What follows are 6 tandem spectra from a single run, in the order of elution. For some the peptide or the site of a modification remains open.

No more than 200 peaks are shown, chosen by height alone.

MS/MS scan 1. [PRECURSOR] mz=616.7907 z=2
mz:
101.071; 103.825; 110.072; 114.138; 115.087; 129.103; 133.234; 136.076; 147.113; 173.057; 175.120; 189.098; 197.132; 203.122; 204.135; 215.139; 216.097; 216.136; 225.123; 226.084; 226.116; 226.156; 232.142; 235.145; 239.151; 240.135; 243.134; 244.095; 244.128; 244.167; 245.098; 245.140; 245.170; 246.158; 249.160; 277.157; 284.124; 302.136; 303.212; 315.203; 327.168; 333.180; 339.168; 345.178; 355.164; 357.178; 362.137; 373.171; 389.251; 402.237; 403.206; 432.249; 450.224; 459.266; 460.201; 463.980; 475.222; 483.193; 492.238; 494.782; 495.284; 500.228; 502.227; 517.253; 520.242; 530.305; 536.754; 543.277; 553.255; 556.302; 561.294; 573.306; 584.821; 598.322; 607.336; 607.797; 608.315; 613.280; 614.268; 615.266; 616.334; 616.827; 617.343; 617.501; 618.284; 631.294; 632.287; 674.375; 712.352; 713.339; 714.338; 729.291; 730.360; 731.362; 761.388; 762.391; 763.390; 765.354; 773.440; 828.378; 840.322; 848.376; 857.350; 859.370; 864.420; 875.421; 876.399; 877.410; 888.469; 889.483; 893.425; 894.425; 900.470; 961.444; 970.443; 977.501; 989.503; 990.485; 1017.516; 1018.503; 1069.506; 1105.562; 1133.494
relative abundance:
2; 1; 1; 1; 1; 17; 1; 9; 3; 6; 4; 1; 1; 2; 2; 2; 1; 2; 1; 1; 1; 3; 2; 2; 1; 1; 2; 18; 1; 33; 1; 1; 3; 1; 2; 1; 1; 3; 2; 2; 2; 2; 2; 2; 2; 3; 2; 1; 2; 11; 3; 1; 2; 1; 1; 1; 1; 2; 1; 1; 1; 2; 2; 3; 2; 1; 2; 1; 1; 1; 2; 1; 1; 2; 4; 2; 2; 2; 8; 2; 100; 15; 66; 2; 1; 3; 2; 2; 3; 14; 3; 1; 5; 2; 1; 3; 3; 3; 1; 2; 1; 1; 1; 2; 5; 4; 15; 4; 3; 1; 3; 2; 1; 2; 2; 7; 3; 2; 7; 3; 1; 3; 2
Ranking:
  DGALYVN[-17.0265]NGNGR [low]
  DGALYVNN[-17.0265]GNGR [very low]
Peak annotations (first sequence):
244.10,b3
876.40,y8
713.34,y7
136.08,immonium Y
614.27,y6
173.06,b2
175.12,y1
877.41,y8 iso1
714.34,y7 iso1
403.21,y4
357.18,b4
517.25,y5
339.17,b4-18
500.23,y5-17
859.37,y8-17
502.23,b5-18
615.27,y6 iso1
520.24,b5
232.14,y2
245.10,b3 iso1
216.10,a3
226.08,b3-18

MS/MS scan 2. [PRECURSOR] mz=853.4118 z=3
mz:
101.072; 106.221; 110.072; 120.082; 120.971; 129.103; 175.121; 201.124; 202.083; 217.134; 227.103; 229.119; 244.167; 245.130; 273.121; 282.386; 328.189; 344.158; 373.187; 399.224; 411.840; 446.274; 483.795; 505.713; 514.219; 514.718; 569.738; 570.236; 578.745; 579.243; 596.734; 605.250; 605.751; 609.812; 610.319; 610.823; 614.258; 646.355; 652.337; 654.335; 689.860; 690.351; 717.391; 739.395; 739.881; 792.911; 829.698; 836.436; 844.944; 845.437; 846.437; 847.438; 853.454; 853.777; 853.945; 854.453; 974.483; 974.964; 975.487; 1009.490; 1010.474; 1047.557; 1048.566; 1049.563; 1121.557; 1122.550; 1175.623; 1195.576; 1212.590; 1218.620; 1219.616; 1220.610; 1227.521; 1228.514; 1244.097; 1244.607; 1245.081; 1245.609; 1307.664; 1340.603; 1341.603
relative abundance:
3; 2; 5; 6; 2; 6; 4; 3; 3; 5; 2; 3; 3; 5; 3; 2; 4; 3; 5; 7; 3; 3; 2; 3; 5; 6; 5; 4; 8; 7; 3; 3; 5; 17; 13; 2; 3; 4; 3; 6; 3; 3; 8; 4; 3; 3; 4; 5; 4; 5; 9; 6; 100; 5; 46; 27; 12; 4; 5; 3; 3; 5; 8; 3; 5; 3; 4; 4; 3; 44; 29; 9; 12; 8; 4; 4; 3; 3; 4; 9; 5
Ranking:
  M[+15.9949]VHTPW[+15.9949]NEEAIPFQEAAEIGTR [low]
  M[+15.9949]VH[+15.9949]TPWNEEAIPFQEAAEIGTR [very low]
  MVH[+15.9949]TPW[+15.9949]NEEAIPFQEAAEIGTR [very low]
Peak annotations (first sequence):
1218.62,y11
1219.62,y11 iso1
609.81,y11^2
610.32,y11^2 iso1
974.48,y9
1227.52,b10
846.44,y8
1340.60,b11
1220.61,y11 iso2
717.39,y7
578.75,b9^2
1228.51,b10 iso1
579.24,b9^2 iso1
120.08,immonium F
847.44,y8 iso1
514.72,b8^2 iso1
245.13,internal PF
1121.56,y10
373.19,internal PFQ
1341.60,b11 iso1
217.13,internal PF-28
975.49,y9 iso1
110.07,immonium H
514.22,b8^2
569.74,b9-18^2
605.75,b10-17^2
570.24,b9-18^2 iso1
646.36,y6
175.12,y1
605.25,b10-18^2
614.26,b10^2
505.71,b8-17^2
446.27,y4
101.07,immonium Q
610.82,y11^2 iso2

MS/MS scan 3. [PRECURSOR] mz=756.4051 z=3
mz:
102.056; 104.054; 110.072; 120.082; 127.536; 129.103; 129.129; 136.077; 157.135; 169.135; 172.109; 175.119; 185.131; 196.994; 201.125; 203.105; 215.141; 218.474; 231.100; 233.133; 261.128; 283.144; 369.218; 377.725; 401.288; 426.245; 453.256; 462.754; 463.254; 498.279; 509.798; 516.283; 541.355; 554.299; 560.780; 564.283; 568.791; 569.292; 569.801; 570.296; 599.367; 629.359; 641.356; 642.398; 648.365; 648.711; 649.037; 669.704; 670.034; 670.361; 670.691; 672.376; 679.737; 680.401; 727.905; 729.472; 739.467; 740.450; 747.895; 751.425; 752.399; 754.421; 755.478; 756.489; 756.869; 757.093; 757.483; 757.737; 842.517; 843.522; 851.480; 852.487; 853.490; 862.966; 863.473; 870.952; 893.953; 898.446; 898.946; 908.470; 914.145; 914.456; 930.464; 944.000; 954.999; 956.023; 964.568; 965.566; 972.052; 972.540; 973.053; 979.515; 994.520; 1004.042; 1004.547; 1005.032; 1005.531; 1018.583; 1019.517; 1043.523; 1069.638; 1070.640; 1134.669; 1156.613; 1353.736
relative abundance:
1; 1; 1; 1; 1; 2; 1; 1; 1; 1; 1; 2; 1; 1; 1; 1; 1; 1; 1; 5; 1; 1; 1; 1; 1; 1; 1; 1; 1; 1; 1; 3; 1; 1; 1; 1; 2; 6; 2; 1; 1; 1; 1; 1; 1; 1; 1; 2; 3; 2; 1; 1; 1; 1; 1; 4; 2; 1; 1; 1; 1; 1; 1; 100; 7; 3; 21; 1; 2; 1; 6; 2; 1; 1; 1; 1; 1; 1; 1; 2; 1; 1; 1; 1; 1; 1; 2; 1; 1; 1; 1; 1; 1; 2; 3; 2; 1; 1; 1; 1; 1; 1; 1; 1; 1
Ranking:
  DVLVDVLNQNIEHSLLDSSR isolated at M+1 [low]
Peak annotations:
175.12,y1
863.47,y15^2 iso1
994.52,b18-17^2
914.46,y8
1156.61,y10
862.97,y15^2
110.07,immonium H
102.06,immonium E
672.38,y6-18
754.42,b7
1043.52,y9
979.52,b9-17
641.36,b6

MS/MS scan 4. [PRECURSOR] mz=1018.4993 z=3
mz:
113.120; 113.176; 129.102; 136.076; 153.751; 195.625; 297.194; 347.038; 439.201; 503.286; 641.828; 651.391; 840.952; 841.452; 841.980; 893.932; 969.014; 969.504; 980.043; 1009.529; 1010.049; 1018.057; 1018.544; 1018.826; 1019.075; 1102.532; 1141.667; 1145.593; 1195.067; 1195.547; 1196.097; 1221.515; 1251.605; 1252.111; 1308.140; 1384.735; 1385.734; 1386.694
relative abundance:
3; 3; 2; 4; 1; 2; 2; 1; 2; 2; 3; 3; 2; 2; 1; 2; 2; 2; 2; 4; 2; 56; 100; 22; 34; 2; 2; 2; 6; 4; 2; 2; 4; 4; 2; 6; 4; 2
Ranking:
  YFQILGQDAPIPEGGYHGEDLLDTVQR with a sodium ion in place of a proton (+21.982 Da); the site is not settled [low]
Peak annotations:
1195.07,y22^2
1252.11,y23^2 iso1
1251.61,y23^2
136.08,immonium Y
641.83,y11^2
439.20,b3
1102.53,y20^2
1145.59,y10
503.29,y4
1308.14,y24^2

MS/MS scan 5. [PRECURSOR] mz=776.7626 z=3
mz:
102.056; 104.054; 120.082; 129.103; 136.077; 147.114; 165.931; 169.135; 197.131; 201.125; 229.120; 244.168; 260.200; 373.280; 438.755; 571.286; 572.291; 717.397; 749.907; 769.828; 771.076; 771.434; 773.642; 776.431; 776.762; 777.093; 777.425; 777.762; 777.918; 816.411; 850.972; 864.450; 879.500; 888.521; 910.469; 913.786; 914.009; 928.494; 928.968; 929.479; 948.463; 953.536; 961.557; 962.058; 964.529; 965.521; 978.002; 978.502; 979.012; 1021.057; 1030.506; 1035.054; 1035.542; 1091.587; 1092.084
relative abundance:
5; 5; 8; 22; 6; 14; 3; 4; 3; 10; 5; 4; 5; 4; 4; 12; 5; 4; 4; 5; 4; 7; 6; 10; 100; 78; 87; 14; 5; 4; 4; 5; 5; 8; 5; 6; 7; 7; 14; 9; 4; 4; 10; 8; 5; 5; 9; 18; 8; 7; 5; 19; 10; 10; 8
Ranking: no reliable match

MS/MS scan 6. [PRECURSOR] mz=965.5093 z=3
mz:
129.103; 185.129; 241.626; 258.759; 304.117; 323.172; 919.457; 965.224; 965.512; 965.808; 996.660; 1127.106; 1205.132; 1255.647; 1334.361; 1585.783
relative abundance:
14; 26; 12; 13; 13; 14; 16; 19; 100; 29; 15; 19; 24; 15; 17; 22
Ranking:
  LAAETGVDGILAVVPYYN[+0.9840]KPSQDGLFR [low]
Peak annotations:
965.51,p^3
185.13,b2
1205.13,y22^2
1585.78,y13
1127.11,y20^2
919.46,y8
1255.65,y23^2

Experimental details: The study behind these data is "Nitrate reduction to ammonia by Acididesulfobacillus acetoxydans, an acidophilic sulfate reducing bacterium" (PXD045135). The sample comes from Acididesulfobacillus acetoxydans. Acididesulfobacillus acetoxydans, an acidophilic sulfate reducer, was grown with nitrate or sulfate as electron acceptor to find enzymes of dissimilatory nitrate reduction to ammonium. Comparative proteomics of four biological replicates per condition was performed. The enzyme used for digestion was trypsin. Instrument and fragmentation method: Orbitrap Exploris 480, HCD.